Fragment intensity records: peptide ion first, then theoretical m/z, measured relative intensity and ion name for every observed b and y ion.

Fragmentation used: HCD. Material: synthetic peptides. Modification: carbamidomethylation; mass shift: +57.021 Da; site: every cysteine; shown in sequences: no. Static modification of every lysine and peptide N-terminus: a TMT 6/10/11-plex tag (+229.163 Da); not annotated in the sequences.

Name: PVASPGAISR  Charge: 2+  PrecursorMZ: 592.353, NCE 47
175.119 100 y1
262.151 22 y2
327.223 7 b1
375.235 8 y3
426.291 59 b2
429.246 6 y9++
446.272 6 y4
497.328 68 b3
503.294 5 y5
584.361 78 b4
600.346 46 y6
687.378 19 y7
738.435 55 b6
758.416 24 y8
809.472 30 b7
857.484 10 y9
922.556 2 b8

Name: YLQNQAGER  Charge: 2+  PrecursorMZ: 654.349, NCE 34
175.119 100 y1
304.162 9 y2
361.183 4 y3
393.234 46 b1
432.220 14 y4
506.318 25 b2
560.279 83 y5
634.376 24 b3
748.419 8 b4
915.464 6 y8

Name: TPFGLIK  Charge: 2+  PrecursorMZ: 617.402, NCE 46
331.218 83 b1
376.276 100 y1
428.271 2 b2
489.360 53 y2
575.339 9 b3
602.444 13 y3
632.361 29 b4
659.465 35 y4
745.445 14 b5
806.534 17 y5
858.529 2 b6
903.586 22 y6

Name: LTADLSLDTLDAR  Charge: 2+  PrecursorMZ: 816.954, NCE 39
175.119 16 y1
246.156 100 y2
343.254 18 b1
361.183 3 y3
444.302 10 b2
474.267 2 y4
515.339 6 b3
575.315 29 y5
630.366 35 b4
690.342 2 y6
743.450 8 b5
803.426 1 y7
830.482 10 b6
890.458 3 y8
943.566 3 b7
1003.542 16 y9
1058.593 10 b8
1118.569 2 y10
1159.641 2 b9
1189.606 2 y11
1290.654 6 y12
1387.752 6 b11
1458.789 1 b12

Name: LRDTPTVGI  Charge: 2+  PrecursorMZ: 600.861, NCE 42
132.102 35 y1
189.123 53 y2
288.192 7 y3
343.254 12 b1
358.219 24 b4++
406.745 8 b5++
457.269 100 b6++
486.292 9 y5
499.355 9 b2
506.803 21 b7++
535.314 24 b8++
587.340 3 y6
614.382 24 b3
715.430 7 b4
812.483 2 b5
858.468 3 y8
913.530 31 b6
1012.599 4 b7
1069.620 4 b8

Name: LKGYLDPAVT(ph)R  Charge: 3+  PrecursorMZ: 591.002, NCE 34
175.119 3 y1
343.254 2 b1
350.760 2 b2++
379.270 1 b3++
460.802 4 b4++
517.344 3 b5++
574.858 100 b6++
623.291 2 y5
658.903 5 b8++
708.437 1 b9++

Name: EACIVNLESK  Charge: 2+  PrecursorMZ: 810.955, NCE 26
359.213 18 b1
376.276 11 y1
430.250 14 b2
463.308 33 y2
590.281 11 b3
592.350 16 y3
703.365 22 b4
705.434 13 y4
802.433 100 b5
819.477 31 y5
916.476 10 b6
918.546 24 y6
1029.560 12 b7
1158.603 30 b8
1191.661 13 y8
1262.698 18 y9

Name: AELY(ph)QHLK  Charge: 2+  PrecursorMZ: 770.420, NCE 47
301.207 60 b1
376.276 76 y1
430.250 100 b2
489.360 43 y2
543.334 49 b3
626.419 21 y3
754.477 5 y4
786.364 23 b4
914.422 15 b5
1051.481 4 b6

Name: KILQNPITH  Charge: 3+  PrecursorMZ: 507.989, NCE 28
156.077 38 y1
257.124 25 y2
294.218 1 b1++
350.760 3 b2++
407.302 4 b3++
467.261 2 y4
471.331 12 b4++
528.352 100 b5++
576.879 26 b6++
633.421 70 b7++
683.945 55 b8++
941.655 2 b4
1055.698 5 b5

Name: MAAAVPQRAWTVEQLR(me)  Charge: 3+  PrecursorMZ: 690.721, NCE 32
189.135 82 y1
302.219 7 y2
361.211 26 b1
430.277 26 y3
432.248 17 b2
503.285 16 b3
527.805 45 b8++
559.320 6 y4
563.324 13 b9++
574.322 51 b4
586.830 5 y9++
656.363 15 b10++
658.388 23 y5
673.390 100 b5
699.386 27 y11++
706.887 22 b11++
748.920 12 y12++
756.421 23 b12++
759.436 20 y6
784.439 14 y13++
819.957 21 y14++
820.943 51 b13++
855.476 35 y15++
884.972 49 b14++
941.514 32 b15++
945.515 18 y7
1016.552 27 y8

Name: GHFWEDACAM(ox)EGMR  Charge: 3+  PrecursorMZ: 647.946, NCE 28
175.119 8 y1
212.629 2 b2++
286.163 9 b3++
287.192 1 b1
306.159 2 y2
320.133 2 y5++
379.203 33 b4++
424.251 35 b2
435.667 9 y7++
443.724 43 b5++
501.238 100 b6++
536.756 47 b7++
616.771 19 b8++
639.259 28 y5
652.290 13 b9++
710.296 28 y6
757.398 9 b4
870.327 18 y7
886.441 4 b5
941.364 6 y8
1001.468 5 b6
1056.391 11 y9
1072.505 7 b7
1185.433 5 y10

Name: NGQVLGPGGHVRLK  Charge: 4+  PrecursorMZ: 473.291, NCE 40
323.234 1 y3++
344.213 10 b1
364.900 6 y8+++
372.768 4 y4++
376.276 25 y1
401.235 18 b2
441.298 4 y5++
469.809 7 y6++
489.360 8 y2
498.319 32 y7++
529.293 100 b3
546.846 33 y8++
575.356 58 y9++
628.362 34 b4
631.898 13 y10++
741.446 4 b5
798.467 2 b6